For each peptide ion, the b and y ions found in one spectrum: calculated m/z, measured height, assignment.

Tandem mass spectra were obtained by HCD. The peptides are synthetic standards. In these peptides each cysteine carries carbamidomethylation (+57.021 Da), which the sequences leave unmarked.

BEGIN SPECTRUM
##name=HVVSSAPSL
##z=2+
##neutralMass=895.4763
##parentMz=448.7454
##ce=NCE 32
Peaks
[110.071, 470] <Imm-H>
[132.102, 410] <y1>
[219.134, 320] <y2>
[237.135, 969] <b2>
[316.187, 829] <y3>
[336.203, 350] <b3>
[423.235, 180] <b4>
[510.267, 220] <b5>
[581.304, 999] <b6>
[765.389, 60] <b8>
END SPECTRUM

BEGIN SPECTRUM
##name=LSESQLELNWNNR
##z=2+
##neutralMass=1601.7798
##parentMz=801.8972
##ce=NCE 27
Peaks
[175.119, 70] <y1>
[201.123, 130] <b2>
[289.162, 120] <y2>
[330.166, 70] <b3>
[403.205, 310] <y3>
[417.198, 100] <b4>
[545.257, 240] <b5>
[589.284, 430] <y4>
[593.802, 20] <y9 2+>
[637.318, 40] <y10 2+>
[658.341, 150] <b6>
[701.839, 50] <y11 2+>
[703.327, 749] <y5>
[745.355, 30] <y12 2+>
[787.383, 140] <b7>
[816.411, 719] <y6>
[900.467, 80] <b8>
[945.454, 999] <y7>
[1014.510, 40] <b9>
[1058.538, 679] <y8>
[1186.596, 210] <y9>
[1200.589, 30] <b10>
[1273.628, 240] <y10>
[1402.671, 50] <y11>
[1489.703, 20] <y12>
END SPECTRUM

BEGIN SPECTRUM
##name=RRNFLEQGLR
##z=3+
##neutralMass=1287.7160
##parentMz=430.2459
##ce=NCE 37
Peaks
[157.108, 219] <b2 2+>
[175.119, 999] <y1>
[214.130, 270] <b3 2+>
[287.664, 166] <b4 2+>
[288.203, 83] <y2>
[344.206, 125] <b5 2+>
[345.224, 583] <y3>
[358.208, 10] <y6 2+>
[408.727, 677] <b6 2+>
[427.252, 21] <b3>
[472.757, 395] <b7 2+>
[473.283, 884] <y4>
[501.267, 759] <b8 2+>
[557.809, 114] <b9 2+>
[566.815, 187] <y9 2+>
[574.321, 31] <b4>
[602.326, 905] <y5>
[687.405, 21] <b5>
[715.410, 187] <y6>
[816.448, 31] <b6>
[862.478, 83] <y7>
[976.521, 73] <y8>
[1001.528, 31] <b8>
END SPECTRUM

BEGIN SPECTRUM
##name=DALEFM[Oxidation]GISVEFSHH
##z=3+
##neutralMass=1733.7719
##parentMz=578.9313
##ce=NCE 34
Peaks
[156.077, 749] <y1>
[187.071, 899] <b2>
[264.122, 30] <y4 2+>
[293.136, 290] <y2>
[300.155, 300] <b3>
[328.643, 10] <y5 2+>
[378.177, 40] <y6 2+>
[380.168, 320] <y3>
[421.693, 50] <y7 2+>
[429.198, 90] <b4>
[506.746, 20] <y9 2+>
[527.236, 460] <y4>
[580.264, 90] <y10 2+>
[653.798, 80] <y11 2+>
[656.279, 529] <y5>
[718.319, 10] <y12 2+>
[723.302, 20] <b6>
[755.347, 230] <y6>
[780.323, 40] <b7>
[842.379, 999] <y7>
[893.407, 10] <b8>
[955.463, 90] <y8>
[1012.485, 380] <y9>
[1159.520, 50] <y10>
[1306.589, 20] <y11>
END SPECTRUM

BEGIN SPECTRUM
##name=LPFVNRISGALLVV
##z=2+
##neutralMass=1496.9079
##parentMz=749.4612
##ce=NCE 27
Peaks
[211.144, 30] <b2>
[217.155, 180] <y2>
[330.239, 20] <y3>
[358.213, 20] <b3>
[457.281, 10] <b4>
[528.303, 330] <b10 2+>
[570.859, 120] <y11 2+>
[584.846, 999] <b11 2+>
[641.388, 669] <b12 2+>
[690.922, 190] <b13 2+>
[692.919, 20] <y13 2+>
[727.425, 30] <b6>
[840.509, 30] <b7>
[927.541, 30] <b8>
[1041.641, 20] <y10>
[1055.600, 100] <b10>
[1140.710, 30] <y11>
[1168.684, 220] <b11>
[1281.768, 200] <b12>
[1287.778, 20] <y12>
END SPECTRUM

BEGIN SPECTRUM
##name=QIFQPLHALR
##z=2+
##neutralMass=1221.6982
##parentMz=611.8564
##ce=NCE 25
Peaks
[175.119, 90] <y1>
[242.150, 280] <b2>
[288.203, 20] <y2>
[353.722, 80] <y6 2+>
[359.240, 100] <y3>
[389.218, 160] <b3>
[417.751, 20] <y7 2+>
[491.285, 230] <y8 2+>
[496.299, 110] <y4>
[517.277, 80] <b4>
[547.827, 30] <y9 2+>
[609.383, 20] <y5>
[706.436, 999] <y6>
[834.494, 240] <y7>
[981.563, 709] <y8>
END SPECTRUM

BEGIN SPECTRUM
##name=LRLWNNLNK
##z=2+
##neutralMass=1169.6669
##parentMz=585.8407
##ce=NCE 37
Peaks
[147.113, 280] <y1>
[261.156, 370] <y2>
[270.192, 170] <b2>
[285.182, 20] <b4 2+>
[342.203, 40] <b5 2+>
[374.240, 50] <y3>
[383.277, 80] <b3>
[399.224, 120] <b6 2+>
[455.767, 30] <b7 2+>
[488.283, 20] <y4>
[569.356, 150] <b4>
[602.326, 30] <y5>
[683.399, 450] <b5>
[788.405, 20] <y6>
[797.442, 999] <b6>
[901.489, 30] <y7>
[910.526, 170] <b7>
[1024.569, 150] <b8>
END SPECTRUM

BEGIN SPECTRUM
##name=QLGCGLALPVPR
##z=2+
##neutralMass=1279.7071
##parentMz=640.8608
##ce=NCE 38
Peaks
[175.119, 130] <y1>
[242.150, 170] <b2>
[272.172, 390] <y2>
[299.171, 130] <b3>
[371.240, 40] <y3>
[459.202, 50] <b4>
[468.293, 839] <y4>
[581.377, 350] <y5>
[652.414, 659] <y6>
[765.498, 190] <y7>
[822.520, 579] <y8>
[982.550, 190] <y9>
[1039.572, 999] <y10>
[1152.656, 80] <y11>
END SPECTRUM

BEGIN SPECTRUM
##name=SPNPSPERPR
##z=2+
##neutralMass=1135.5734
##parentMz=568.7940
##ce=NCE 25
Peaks
[185.092, 230] <b2>
[272.172, 310] <y2>
[299.135, 130] <b3>
[419.730, 999] <y7 2+>
[428.273, 909] <y3>
[476.752, 909] <y8 2+>
[483.220, 160] <b5>
[525.278, 370] <y9 2+>
[654.368, 290] <y5>
[709.315, 639] <b7>
[838.453, 400] <y7>
[865.416, 240] <b8>
[952.496, 210] <y8>
END SPECTRUM

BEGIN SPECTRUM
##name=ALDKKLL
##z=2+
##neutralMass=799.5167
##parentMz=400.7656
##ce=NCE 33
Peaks
[132.102, 592] <y1>
[185.128, 518] <b2>
[245.186, 136] <y2>
[251.192, 37] <y4 2+>
[300.155, 123] <b3>
[308.705, 210] <y5 2+>
[335.218, 49] <b6 2+>
[365.247, 617] <y6 2+>
[373.281, 715] <y3>
[428.250, 111] <b4>
[501.376, 493] <y4>
[556.345, 234] <b5>
[616.403, 999] <y5>
[669.429, 222] <b6>
[729.487, 99] <y6>
END SPECTRUM